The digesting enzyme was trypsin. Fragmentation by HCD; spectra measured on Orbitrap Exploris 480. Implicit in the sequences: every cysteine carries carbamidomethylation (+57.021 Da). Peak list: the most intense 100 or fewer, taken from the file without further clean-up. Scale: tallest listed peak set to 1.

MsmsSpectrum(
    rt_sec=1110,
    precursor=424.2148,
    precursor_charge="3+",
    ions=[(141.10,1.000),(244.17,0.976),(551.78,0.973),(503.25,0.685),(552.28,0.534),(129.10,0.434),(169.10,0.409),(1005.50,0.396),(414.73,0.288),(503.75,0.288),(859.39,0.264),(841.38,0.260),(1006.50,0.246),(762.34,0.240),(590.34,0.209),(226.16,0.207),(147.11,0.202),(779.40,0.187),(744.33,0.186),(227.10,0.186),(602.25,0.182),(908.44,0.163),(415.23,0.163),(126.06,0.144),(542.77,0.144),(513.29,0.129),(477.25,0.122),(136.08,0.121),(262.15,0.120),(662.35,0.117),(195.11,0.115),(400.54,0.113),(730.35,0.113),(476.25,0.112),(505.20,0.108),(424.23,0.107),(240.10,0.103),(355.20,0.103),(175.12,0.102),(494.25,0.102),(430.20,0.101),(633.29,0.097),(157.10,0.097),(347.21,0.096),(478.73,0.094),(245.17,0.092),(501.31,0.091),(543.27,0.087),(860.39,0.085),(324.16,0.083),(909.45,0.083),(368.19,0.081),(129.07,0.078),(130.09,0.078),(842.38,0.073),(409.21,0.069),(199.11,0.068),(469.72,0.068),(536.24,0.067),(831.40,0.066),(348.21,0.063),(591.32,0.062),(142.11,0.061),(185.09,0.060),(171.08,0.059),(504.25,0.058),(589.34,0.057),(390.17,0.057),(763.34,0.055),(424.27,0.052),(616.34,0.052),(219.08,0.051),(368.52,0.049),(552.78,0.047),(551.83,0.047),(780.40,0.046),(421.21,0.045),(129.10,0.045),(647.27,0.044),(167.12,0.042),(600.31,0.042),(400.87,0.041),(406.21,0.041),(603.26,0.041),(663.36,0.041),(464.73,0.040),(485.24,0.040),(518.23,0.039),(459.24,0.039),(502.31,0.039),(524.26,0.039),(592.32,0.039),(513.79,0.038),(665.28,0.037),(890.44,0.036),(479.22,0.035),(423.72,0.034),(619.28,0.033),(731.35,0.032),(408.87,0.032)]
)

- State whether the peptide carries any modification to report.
  The answer is no.

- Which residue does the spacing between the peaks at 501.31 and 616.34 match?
  Observed 115.03, residue mass 115.03, matched to aspartate (D).

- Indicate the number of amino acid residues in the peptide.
  Length: 11 residues.

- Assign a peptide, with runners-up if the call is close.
  APPPEYDKEPK, probability 0.99

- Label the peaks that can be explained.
  129.10: y(1)-H2O, 130.09: y(1)-NH3, 136.08: immonium Y, 141.10: a(2), 142.11: a(2) 13C, 147.11: y(1), 167.12: int(PP-CO), 169.10: b(2), 195.11: int(PP), 199.11: int(PE-CO), 226.16: y(2)-H2O, 227.10: int(PE), 244.17: y(2), 245.17: y(2) 13C, 324.16: int(PPE), 355.20: y(3)-H2O, 368.19: y(9)+++, 368.52: y(9)+++ 13C, 390.17: int(PEY), 400.54: y(10)+++, 400.87: y(10)+++ 13C, 421.21: int(PPPE), 494.25: y(8)-H2O++, 501.31: y(4), 502.31: y(4) 13C, 503.25: y(8)++, 503.75: y(8)++ 13C, 504.25: y(8)++ 13C2, 505.20: int(PEYD), 536.24: int(EYDK), 542.77: y(9)-H2O++, 543.27: y(9)-H2O++ 13C, 551.78: y(9)++, 552.28: y(9)++ 13C, 552.78: y(9)++ 13C2, 600.31: y(10)++, 602.25: int(PPEYD), 603.26: int(PPEYD) 13C, 616.34: y(5), 633.29: int(PEYDK), 730.35: int(PPEYDK), 731.35: int(PPEYDK) 13C, 762.34: int(PEYDKE), 763.34: int(PEYDKE) 13C, 779.40: y(6), 780.40: y(6) 13C, 890.44: y(7)-H2O, 908.44: y(7), 909.45: y(7) 13C, 1005.50: y(8), 1006.50: y(8) 13C